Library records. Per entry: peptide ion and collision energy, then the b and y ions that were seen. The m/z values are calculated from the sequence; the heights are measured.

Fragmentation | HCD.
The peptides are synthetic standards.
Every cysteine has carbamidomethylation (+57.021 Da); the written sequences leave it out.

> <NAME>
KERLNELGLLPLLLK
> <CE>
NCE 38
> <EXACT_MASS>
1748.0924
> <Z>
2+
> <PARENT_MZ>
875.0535
#M/Z | Abundance | annotation
147.113 | 697 | y1+
258.145 | 23 | b2+
260.197 | 685 | y2+
373.281 | 349 | y3+
414.246 | 81 | b3+
442.253 | 151 | b7++
470.764 | 441 | b8++
486.365 | 58 | y4+
527.306 | 987 | b9++
583.418 | 383 | y5+
583.848 | 604 | b10++
632.375 | 453 | b11++
641.373 | 81 | b5+
688.917 | 163 | b12++
696.502 | 58 | y6+
745.459 | 35 | b13++
770.416 | 244 | b6+
883.500 | 151 | b7+
940.521 | 430 | b8+
1053.605 | 790 | b9+
1166.689 | 999 | b10+
1263.742 | 81 | b11+
1376.826 | 221 | b12+
1489.910 | 46 | b13+

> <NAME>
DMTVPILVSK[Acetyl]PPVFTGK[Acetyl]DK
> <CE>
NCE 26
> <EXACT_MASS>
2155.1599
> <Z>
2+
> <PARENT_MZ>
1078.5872
#M/Z | Abundance | annotation
247.075 | 20 | b2+
348.122 | 110 | b3+
447.191 | 50 | b4+
489.267 | 10 | y4+
590.314 | 20 | y5+
657.328 | 10 | b6+
737.383 | 50 | y6+
770.412 | 50 | b7+
855.495 | 270 | y15++
869.480 | 40 | b8+
905.030 | 10 | y16++
933.504 | 20 | y8+
1030.557 | 999 | y9+
1200.662 | 130 | y10+
1287.694 | 320 | y11+
1386.763 | 170 | y12+
1499.847 | 70 | y13+
1709.984 | 230 | y15+

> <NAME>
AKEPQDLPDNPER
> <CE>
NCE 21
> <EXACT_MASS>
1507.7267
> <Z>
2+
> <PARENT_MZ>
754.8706
#M/Z | Abundance | annotation
175.119 | 110 | y1+
200.139 | 300 | b2+
329.182 | 619 | b3+
401.214 | 70 | y3+
515.257 | 430 | y4+
590.783 | 569 | y10++
655.305 | 230 | y11++
669.320 | 410 | b6+
727.337 | 569 | y6+
782.404 | 240 | b7+
840.421 | 380 | y7+
955.448 | 60 | y8+
994.484 | 340 | b9+
1083.506 | 50 | y9+
1108.527 | 60 | b10+
1180.559 | 999 | y10+
1309.602 | 160 | y11+
1334.622 | 60 | b12+

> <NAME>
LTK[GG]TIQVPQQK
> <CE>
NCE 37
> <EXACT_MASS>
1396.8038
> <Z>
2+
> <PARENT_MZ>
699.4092
#M/Z | Abundance | annotation
147.113 | 70 | y1+
215.139 | 50 | b2+
275.171 | 140 | y2+
403.230 | 40 | y3+
457.277 | 80 | b3+
500.283 | 999 | y4+
558.325 | 30 | b4+
599.351 | 140 | y5+
727.410 | 90 | y6+
799.467 | 30 | b6+
840.494 | 110 | y7+
941.541 | 190 | y8+

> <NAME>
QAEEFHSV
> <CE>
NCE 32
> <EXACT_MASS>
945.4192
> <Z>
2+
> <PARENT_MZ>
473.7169
#M/Z | Abundance | annotation
118.086 | 172 | y1+
200.103 | 155 | b2+
205.118 | 448 | y2+
329.146 | 52 | b3+
342.177 | 999 | y3+
371.661 | 86 | b6++
415.177 | 465 | b7++
489.246 | 603 | y4+
618.288 | 448 | y5+
747.331 | 396 | y6+
818.368 | 138 | y7+
829.348 | 17 | b7+

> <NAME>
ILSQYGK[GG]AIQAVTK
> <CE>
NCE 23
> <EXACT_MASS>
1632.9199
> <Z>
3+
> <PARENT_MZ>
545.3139
#M/Z | Abundance | annotation
147.113 | 30 | y1+
227.175 | 180 | b2+
248.160 | 40 | y2+
314.207 | 10 | b3+
330.208 | 10 | y6++
347.229 | 10 | y3+
418.266 | 30 | y4+
442.266 | 10 | b4+
452.748 | 10 | b7++
486.795 | 20 | y8++
488.267 | 10 | b8++
515.306 | 40 | y9++
544.809 | 10 | b9++
596.838 | 70 | y10++
605.329 | 20 | b5+
659.409 | 60 | y6+
660.867 | 20 | y11++
704.383 | 999 | y12++
730.446 | 90 | y7+
744.414 | 10 | b13++
760.925 | 250 | y13++
975.526 | 10 | b8+
1029.605 | 20 | y9+
1192.668 | 20 | y10+

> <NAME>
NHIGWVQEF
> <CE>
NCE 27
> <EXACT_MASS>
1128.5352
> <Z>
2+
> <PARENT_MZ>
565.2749
#M/Z | Abundance | annotation
166.086 | 900 | y1+
252.109 | 173 | b2+
295.129 | 296 | y2+
354.185 | 148 | b6++
365.193 | 234 | b3+
418.214 | 86 | b7++
422.215 | 136 | b4+
423.187 | 136 | y3+
482.735 | 136 | b8++
608.294 | 703 | b5+
707.362 | 999 | b6+
835.421 | 814 | b7+
964.464 | 469 | b8+

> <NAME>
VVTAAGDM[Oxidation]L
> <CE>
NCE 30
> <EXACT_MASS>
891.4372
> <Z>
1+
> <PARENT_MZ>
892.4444
#M/Z | Abundance | annotation
199.144 | 460 | b2+
279.137 | 909 | y2+
300.192 | 440 | b3+
371.229 | 400 | b4+
394.164 | 370 | y3+
442.266 | 360 | b5+
451.186 | 400 | y4+
522.223 | 999 | y5+
593.260 | 440 | y6+
614.314 | 330 | b7+
694.308 | 320 | y7+
761.350 | 120 | b8+

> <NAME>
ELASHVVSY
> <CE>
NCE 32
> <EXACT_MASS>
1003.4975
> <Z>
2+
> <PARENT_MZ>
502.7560
#M/Z | Abundance | annotation
182.081 | 999 | y1+
243.134 | 80 | b2+
269.113 | 779 | y2+
538.262 | 130 | b5+
604.309 | 40 | y5+
637.330 | 240 | b6+
691.341 | 40 | y6+
736.399 | 130 | b7+
762.378 | 110 | y7+
823.431 | 40 | b8+